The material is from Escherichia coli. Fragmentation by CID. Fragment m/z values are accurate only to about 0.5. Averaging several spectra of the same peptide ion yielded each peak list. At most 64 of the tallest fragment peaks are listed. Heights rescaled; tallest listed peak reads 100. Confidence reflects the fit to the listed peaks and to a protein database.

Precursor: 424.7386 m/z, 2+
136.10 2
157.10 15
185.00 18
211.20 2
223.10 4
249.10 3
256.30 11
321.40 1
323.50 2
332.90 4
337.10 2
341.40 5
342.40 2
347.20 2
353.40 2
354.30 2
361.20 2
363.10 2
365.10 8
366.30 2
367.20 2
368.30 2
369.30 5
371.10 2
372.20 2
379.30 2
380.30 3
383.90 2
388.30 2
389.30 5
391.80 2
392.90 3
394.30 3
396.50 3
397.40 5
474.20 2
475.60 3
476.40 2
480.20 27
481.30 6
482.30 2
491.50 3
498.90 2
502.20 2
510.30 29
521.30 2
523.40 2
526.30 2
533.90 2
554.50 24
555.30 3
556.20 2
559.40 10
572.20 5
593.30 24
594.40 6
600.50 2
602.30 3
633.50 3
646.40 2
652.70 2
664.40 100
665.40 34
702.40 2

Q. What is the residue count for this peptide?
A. Its length is 7 residues.

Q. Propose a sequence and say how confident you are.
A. ALALWM[+15.9949]K
Confidence: very high, 99%

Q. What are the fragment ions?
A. a2 157.10, b2 185.00, b3 256.30, b4 369.30, y3 480.20, y3 M+1 481.30, y4 593.30, y4 M+1 594.40, y5 664.40, y5 M+1 665.40, b6 702.40